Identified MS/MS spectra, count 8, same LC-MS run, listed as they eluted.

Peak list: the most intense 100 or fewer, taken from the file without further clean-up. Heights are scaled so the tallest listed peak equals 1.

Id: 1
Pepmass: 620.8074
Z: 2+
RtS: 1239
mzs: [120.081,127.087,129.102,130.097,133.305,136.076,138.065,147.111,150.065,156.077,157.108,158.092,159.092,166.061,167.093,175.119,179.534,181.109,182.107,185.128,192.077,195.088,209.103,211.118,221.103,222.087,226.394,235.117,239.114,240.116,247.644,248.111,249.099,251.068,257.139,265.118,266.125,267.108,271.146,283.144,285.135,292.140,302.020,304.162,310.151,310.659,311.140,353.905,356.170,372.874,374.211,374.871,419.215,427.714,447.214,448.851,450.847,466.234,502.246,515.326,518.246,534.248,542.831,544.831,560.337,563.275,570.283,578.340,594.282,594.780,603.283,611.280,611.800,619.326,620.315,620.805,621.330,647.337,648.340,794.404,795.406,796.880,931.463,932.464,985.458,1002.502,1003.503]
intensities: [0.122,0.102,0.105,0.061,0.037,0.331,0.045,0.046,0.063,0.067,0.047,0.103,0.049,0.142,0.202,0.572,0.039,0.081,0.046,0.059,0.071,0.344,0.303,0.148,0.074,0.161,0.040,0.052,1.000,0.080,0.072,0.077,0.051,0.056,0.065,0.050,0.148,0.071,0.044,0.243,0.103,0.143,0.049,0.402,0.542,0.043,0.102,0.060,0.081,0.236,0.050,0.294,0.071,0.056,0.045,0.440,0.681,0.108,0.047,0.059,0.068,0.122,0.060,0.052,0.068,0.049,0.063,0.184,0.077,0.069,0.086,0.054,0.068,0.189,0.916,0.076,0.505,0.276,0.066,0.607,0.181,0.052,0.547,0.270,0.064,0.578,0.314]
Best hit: THAHFITEER (prob. 99%)
Chemical formula: C54H81N17O17 | Bonds covered: 8 of 9
Fragment annotation: y1 at 175.119; y2 at 304.162; y4 at 534.248; y5 at 647.337; y6 at 794.404; y7 at 931.463; y7++ at 466.234; y8 at 1002.502; y9++ at 570.283; b2 at 239.114; b3 at 310.151; b4 at 447.214; b5 at 594.282; y1-H2O at 157.108; y1-NH3 at 158.092; b2-H2O at 221.103; b3-H2O at 292.140; a2 at 211.118; a4 at 419.215; prec-H2O++ at 611.800; prec++ at 620.805; int HA-CO at 181.109; int HA at 209.103; int HF-CO at 257.139; int HF at 285.135; int AHF at 356.170; immonium F at 120.081; b2 iso1 at 240.116; y5 iso1 at 648.340; y6 iso1 at 795.406; y7 iso1 at 932.464; y8 iso1 at 1003.503

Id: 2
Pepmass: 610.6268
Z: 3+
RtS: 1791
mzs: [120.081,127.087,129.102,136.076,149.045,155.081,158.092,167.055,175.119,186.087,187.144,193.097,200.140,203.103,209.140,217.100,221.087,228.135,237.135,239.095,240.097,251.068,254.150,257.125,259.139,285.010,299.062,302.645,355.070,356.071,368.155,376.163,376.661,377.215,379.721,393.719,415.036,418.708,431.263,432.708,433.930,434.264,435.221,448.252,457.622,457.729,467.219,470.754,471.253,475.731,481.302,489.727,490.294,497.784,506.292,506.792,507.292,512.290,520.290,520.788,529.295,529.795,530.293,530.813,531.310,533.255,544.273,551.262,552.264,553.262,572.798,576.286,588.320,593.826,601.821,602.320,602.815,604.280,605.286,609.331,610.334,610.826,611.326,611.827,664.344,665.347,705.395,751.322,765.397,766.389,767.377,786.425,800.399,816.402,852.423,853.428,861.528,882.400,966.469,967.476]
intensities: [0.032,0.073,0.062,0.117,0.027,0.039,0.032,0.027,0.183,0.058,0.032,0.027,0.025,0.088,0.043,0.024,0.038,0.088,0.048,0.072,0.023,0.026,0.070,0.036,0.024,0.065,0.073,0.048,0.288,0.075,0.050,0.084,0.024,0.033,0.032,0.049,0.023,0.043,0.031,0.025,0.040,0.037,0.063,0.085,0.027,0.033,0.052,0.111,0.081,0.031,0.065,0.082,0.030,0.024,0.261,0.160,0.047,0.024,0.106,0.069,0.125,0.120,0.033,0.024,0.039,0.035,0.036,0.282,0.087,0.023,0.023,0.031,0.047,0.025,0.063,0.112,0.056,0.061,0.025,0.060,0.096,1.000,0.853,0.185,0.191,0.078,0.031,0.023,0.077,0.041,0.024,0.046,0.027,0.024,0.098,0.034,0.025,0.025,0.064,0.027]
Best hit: TEHVHM[+15.9949]LNSTLCATTR (prob. 90%)
Fragment annotation: y1 at 175.119; y3 at 377.215; y4 at 448.252; y5 at 551.262; y6 at 664.344; y7 at 765.397; y8 at 852.423; y9 at 966.469; y14++ at 800.399; b3 at 368.155; b4 at 467.219; b5 at 604.280; b5++ at 302.645; b6 at 751.322; b6++ at 376.163; b7++ at 432.708; b8++ at 489.727; y1-NH3 at 158.092; y2-NH3 at 259.139; y5-H2O at 533.255; a2 at 203.103; a5 at 576.286; b6++ iso1 at 376.661; y5 iso1 at 552.264; y5 iso2 at 553.262; b5 iso1 at 605.286; y6 iso1 at 665.347; y8 iso1 at 853.428; y9 iso1 at 967.476

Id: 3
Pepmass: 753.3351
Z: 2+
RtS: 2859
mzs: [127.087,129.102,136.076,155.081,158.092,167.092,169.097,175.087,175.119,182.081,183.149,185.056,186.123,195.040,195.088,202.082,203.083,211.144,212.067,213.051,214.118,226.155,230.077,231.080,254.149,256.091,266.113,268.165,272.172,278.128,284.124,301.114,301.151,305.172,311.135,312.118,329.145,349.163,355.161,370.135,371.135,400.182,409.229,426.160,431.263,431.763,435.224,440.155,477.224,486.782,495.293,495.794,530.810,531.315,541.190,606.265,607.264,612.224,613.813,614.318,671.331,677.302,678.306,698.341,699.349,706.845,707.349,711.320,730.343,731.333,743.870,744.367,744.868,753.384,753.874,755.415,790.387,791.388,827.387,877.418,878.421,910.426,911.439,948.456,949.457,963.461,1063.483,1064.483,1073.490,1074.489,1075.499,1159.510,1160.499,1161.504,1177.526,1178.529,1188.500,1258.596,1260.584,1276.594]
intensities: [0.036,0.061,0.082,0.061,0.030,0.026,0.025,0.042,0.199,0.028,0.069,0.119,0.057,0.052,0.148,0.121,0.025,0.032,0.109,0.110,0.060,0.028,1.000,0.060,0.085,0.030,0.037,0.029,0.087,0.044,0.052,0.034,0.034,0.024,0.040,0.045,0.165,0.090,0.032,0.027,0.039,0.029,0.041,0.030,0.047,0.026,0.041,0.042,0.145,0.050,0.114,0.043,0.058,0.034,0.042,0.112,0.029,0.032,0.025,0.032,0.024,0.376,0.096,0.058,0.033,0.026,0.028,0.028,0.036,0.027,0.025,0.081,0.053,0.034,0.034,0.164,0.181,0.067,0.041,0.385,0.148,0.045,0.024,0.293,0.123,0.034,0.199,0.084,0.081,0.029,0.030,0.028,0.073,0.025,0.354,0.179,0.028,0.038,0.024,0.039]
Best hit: DNVNDASIAEQACR (prob. 90%)
Fragment annotation: y1 at 175.119; y2 at 278.128; y3 at 349.163; y4 at 477.224; y5 at 606.265; y6 at 677.302; y7 at 790.387; y8 at 877.418; y9 at 948.456; y10 at 1063.483; y11 at 1177.526; y12 at 1276.594; b2 at 230.077; b3 at 329.145; y1-NH3 at 158.092; y11-H2O at 1159.510; y11-NH3 at 1160.499; b2-H2O at 212.067; b2-NH3 at 213.051; b3-H2O at 311.135; b3-NH3 at 312.118; b4-NH3 at 426.160; b5-NH3 at 541.190; b6-NH3 at 612.224; a2 at 202.082; a3 at 301.151; int NV-CO at 186.123; int NV at 214.118; int NDA at 301.114; int VNDA at 400.182; b2 iso1 at 231.080; y5 iso1 at 607.264; y6 iso1 at 678.306; y7 iso1 at 791.388; y8 iso1 at 878.421; y9 iso1 at 949.457; y10 iso1 at 1064.483; y11-NH3 iso1 at 1161.504; y11 iso1 at 1178.529

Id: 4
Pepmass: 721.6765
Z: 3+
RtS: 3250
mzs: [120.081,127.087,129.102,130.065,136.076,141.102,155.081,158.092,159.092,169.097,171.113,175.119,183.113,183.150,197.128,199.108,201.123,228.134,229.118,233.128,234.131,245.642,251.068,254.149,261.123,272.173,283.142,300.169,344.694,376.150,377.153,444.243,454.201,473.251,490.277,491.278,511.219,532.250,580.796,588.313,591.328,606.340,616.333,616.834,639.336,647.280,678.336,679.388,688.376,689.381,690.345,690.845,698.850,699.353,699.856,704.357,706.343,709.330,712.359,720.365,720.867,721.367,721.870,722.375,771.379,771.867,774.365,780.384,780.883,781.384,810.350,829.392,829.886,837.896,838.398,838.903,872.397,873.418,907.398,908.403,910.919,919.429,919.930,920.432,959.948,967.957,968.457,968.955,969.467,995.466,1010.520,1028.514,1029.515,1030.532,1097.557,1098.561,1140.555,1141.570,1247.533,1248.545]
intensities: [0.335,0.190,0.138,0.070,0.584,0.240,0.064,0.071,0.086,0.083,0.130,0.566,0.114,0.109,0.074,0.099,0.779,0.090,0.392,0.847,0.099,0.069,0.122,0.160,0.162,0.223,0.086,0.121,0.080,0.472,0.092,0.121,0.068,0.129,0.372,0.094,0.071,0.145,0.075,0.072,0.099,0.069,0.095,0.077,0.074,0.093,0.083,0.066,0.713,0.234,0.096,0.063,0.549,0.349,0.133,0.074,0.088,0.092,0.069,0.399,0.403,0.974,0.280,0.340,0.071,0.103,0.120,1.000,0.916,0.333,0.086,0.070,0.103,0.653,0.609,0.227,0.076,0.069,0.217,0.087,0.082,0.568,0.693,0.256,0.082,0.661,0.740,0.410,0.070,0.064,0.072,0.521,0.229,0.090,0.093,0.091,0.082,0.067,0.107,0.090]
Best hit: VEPYDYPRDPNEPTPAFR (prob. 99%)
Chemical formula: C98H139N25O31 | Bonds covered: 10 of 17
Fragment annotation: y1 at 175.119; y4 at 490.277; y4++ at 245.642; y5 at 591.328; y6 at 688.376; y6++ at 344.694; y9 at 1028.514; y12++ at 698.850; y13++ at 780.384; y14++ at 837.896; y15++ at 919.429; y16++ at 967.957; b2 at 229.118; y1-NH3 at 158.092; y4-NH3 at 473.251; y12-NH3++ at 690.345; y13-H2O++ at 771.379; y13-NH3++ at 771.867; y14-NH3++ at 829.392; y15-NH3++ at 910.919; a2 at 201.123; int PA-CO at 141.102; int PA at 169.097; int PT-CO at 171.113; int PT at 199.108; int PY-CO at 233.128; int PY at 261.123; int PYD at 376.150; int DYPR at 532.250; int PRDPNE at 709.330; immonium F at 120.081; immonium Y at 136.076; int PY-CO iso1 at 234.131; int PYD iso1 at 377.153; y4 iso1 at 491.278; y6 iso1 at 689.381; y12-NH3++ iso1 at 690.845; y12++ iso1 at 699.353; y12++ iso2 at 699.856; y13++ iso1 at 780.883; y13++ iso2 at 781.384; y14-NH3++ iso1 at 829.886; y14++ iso1 at 838.398; y14++ iso2 at 838.903; y15++ iso1 at 919.930; y15++ iso2 at 920.432; y16++ iso1 at 968.457; y16++ iso2 at 968.955; y9 iso1 at 1029.515

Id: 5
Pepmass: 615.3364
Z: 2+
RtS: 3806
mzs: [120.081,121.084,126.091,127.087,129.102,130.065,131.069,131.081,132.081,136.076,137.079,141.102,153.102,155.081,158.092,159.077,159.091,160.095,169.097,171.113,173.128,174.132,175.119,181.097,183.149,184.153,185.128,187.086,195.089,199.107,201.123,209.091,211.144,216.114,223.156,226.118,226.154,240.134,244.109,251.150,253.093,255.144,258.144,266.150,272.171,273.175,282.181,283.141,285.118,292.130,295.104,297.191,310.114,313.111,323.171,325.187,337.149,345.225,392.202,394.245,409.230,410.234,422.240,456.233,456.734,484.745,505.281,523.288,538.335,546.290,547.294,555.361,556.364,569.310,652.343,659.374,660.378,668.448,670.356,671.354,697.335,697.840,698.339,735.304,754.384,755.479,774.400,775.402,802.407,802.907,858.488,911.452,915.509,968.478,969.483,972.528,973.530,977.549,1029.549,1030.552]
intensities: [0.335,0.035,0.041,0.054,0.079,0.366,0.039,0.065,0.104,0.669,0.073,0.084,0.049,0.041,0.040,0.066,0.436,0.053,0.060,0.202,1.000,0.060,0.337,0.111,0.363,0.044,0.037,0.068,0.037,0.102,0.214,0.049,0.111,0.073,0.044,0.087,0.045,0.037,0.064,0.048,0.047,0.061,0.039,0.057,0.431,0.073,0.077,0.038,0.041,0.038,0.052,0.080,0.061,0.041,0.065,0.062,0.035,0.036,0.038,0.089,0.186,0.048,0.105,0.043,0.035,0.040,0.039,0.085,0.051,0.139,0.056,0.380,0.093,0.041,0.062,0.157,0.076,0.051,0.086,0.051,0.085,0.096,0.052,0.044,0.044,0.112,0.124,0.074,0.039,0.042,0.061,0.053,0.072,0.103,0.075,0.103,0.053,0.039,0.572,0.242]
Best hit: SLGGGCSLPIAVR (prob. 90%)
Fragment annotation: y1 at 175.119; y3 at 345.225; y5 at 555.361; y6 at 668.448; y7 at 755.479; y8 at 858.488; y9 at 915.509; y10 at 972.528; y11 at 1029.549; b2 at 201.123; b3 at 258.144; y1-NH3 at 158.092; y5-NH3 at 538.335; b3-H2O at 240.134; a2 at 173.128; int PIA at 282.181; a2 iso1 at 174.132; y5 iso1 at 556.364; y10 iso1 at 973.530; y11 iso1 at 1030.552

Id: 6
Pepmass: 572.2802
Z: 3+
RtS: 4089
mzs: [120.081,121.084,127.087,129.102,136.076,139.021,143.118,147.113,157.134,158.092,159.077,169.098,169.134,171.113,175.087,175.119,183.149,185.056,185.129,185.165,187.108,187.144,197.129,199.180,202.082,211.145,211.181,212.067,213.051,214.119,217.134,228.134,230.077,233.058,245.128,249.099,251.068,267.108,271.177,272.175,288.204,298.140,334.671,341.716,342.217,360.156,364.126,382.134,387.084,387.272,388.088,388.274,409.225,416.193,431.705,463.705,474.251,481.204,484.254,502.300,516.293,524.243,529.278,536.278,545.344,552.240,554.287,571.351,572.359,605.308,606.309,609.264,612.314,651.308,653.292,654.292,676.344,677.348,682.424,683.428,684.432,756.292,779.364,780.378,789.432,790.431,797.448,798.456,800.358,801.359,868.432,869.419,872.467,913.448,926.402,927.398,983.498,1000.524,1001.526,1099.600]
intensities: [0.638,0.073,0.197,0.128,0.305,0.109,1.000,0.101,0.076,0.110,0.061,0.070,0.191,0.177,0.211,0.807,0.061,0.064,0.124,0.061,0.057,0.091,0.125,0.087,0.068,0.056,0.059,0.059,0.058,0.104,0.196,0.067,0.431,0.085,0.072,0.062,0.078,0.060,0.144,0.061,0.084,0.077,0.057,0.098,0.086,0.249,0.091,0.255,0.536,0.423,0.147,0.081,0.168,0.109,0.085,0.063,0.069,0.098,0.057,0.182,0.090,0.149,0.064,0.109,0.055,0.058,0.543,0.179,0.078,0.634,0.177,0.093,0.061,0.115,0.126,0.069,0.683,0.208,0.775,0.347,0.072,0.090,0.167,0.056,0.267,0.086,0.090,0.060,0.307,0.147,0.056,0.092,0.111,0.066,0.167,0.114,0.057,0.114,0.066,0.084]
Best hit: GLDEHVQM[+15.9949]LACDVLR (prob. 90%)
Fragment annotation: y1 at 175.119; y2 at 288.204; y3 at 387.272; y4 at 502.300; y5 at 605.308; y6 at 676.344; y7 at 789.432; b2 at 171.113; b5 at 552.240; b6 at 651.308; b7 at 779.364; b8 at 926.402; b8++ at 463.705; y1-NH3 at 158.092; y2-NH3 at 271.177; y8-CH4SO at 872.467; y9-CH4SO at 1000.524; a2 at 143.118; a5 at 524.243; int DEH-H2O at 364.126; int DEH at 382.134; int DEHV at 481.204; y3 iso1 at 388.274; y5 iso1 at 606.309; y6 iso1 at 677.348; y7 iso1 at 790.431; b8 iso1 at 927.398; y9-CH4SO iso1 at 1001.526

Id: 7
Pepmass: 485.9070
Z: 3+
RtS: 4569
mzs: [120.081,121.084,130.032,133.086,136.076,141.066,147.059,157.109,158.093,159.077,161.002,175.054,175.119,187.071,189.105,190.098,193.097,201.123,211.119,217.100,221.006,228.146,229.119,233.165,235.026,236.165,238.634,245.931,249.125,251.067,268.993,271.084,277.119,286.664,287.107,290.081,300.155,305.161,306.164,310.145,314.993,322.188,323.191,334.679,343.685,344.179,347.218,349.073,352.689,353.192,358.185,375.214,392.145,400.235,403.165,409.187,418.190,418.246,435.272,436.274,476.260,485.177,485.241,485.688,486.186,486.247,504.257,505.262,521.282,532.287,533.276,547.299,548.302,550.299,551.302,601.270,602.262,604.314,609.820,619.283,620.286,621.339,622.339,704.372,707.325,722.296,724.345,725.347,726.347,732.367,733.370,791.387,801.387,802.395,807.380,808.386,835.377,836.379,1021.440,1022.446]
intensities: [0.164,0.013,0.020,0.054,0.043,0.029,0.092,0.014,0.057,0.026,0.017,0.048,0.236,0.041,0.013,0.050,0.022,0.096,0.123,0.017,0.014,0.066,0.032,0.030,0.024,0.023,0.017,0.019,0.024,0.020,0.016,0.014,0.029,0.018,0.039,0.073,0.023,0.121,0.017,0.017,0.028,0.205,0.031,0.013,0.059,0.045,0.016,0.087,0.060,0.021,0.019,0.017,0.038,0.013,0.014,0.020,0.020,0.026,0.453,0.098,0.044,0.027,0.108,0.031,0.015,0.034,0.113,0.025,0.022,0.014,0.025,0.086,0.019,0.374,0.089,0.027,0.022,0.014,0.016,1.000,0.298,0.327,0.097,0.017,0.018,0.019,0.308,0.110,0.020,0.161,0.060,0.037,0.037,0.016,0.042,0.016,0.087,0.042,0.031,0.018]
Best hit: ARFEDLCADLFR (prob. 90%)
Fragment annotation: y1 at 175.119; y2 at 322.188; y3 at 435.272; y4 at 550.299; y5 at 621.339; y6 at 724.345; b2 at 228.146; b3 at 375.214; b4 at 504.257; b5 at 619.283; b5++ at 310.145; b6 at 732.367; b7 at 835.377; b7++ at 418.190; b9 at 1021.440; y1-H2O at 157.109; y1-NH3 at 158.093; y2-NH3 at 305.161; y3-NH3 at 418.246; y4-H2O at 532.287; y4-NH3 at 533.276; y5-NH3 at 604.314; y6-NH3 at 707.325; b2-NH3 at 211.119; b3-NH3 at 358.185; b5-H2O at 601.270; b5-NH3 at 602.262; b7-H2O++ at 409.187; a3 at 347.218; a4 at 476.260; a6 at 704.372; a7 at 807.380; int CA-CO at 147.059; int AD-CO at 159.077; int CA at 175.054; int AD at 187.071; int LC-CO at 189.105; int DL-CO at 201.123; int LC at 217.100; int DL at 229.119; int FE-CO at 249.125; int FE at 277.119; int CAD at 290.081; int ADL at 300.155; int FED at 392.145; int DLCA at 403.165; immonium F at 120.081; immonium F iso1 at 121.084; y2-NH3 iso1 at 306.164; y2 iso1 at 323.191; y3 iso1 at 436.274; b4 iso1 at 505.262; y4 iso1 at 551.302; b5 iso1 at 620.286; y5 iso1 at 622.339; y6 iso1 at 725.347; y6 iso2 at 726.347; b6 iso1 at 733.370; a7 iso1 at 808.386; b7 iso1 at 836.379; b9 iso1 at 1022.446

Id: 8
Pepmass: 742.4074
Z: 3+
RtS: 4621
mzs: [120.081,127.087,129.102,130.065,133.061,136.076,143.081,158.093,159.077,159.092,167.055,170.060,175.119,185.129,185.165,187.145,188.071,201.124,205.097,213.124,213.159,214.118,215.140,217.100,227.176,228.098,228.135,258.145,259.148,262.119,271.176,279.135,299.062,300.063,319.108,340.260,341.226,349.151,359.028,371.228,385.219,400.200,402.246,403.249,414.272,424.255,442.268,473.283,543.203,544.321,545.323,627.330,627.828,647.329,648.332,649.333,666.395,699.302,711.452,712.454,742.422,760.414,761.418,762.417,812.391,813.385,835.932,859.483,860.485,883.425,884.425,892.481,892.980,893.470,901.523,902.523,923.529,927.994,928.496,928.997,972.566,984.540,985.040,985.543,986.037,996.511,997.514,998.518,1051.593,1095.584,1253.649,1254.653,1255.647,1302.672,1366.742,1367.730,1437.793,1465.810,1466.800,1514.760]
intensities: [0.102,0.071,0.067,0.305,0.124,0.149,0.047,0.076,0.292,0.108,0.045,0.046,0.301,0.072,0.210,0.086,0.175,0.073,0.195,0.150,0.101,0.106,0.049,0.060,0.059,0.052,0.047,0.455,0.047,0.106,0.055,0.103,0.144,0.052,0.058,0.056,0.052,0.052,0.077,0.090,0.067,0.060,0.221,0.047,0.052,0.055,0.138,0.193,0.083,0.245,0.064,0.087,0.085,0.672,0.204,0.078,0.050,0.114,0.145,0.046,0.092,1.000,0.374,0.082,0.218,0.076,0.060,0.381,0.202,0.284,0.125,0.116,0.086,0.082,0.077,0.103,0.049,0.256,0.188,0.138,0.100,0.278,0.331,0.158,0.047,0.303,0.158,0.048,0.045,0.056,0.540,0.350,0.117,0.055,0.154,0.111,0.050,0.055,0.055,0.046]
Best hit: TGVLAIRPDTNDLVLCAAGGLR (prob. 90%)
Fragment annotation: y1 at 175.119; y4 at 402.246; y5 at 473.283; y6 at 544.321; y7 at 647.329; y8 at 760.414; y9 at 859.483; y10 at 972.566; y15 at 1514.760; y16++ at 835.932; y17++ at 892.481; y18++ at 927.994; y19++ at 984.540; b2 at 159.077; b3 at 258.145; b4 at 371.228; b5 at 442.268; b7 at 711.452; b9 at 923.529; b12 at 1253.649; b12++ at 627.330; b13 at 1366.742; b14 at 1465.810; y1-NH3 at 158.093; y2-NH3 at 271.176; y4-NH3 at 385.219; b5-H2O at 424.255; a5 at 414.272; int AA at 143.081; int LA at 185.129; int VL-CO at 185.165; int VL at 213.159; int LC at 217.100; int GGL at 228.135; int PDTND at 543.203; b3 iso1 at 259.148; y4 iso1 at 403.249; y6 iso1 at 545.323; b12++ iso1 at 627.828; y7 iso1 at 648.332; y7 iso2 at 649.333; b7 iso1 at 712.454; y8 iso1 at 761.418; y8 iso2 at 762.417; y9 iso1 at 860.485; y17++ iso1 at 892.980; y18++ iso1 at 928.496; y18++ iso2 at 928.997; y19++ iso1 at 985.040; y19++ iso2 at 985.543; y19++ iso3 at 986.037; b12 iso1 at 1254.653; b12 iso2 at 1255.647

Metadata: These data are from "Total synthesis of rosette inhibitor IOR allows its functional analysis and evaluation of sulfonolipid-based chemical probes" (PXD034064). The digest was prepared with trypsin.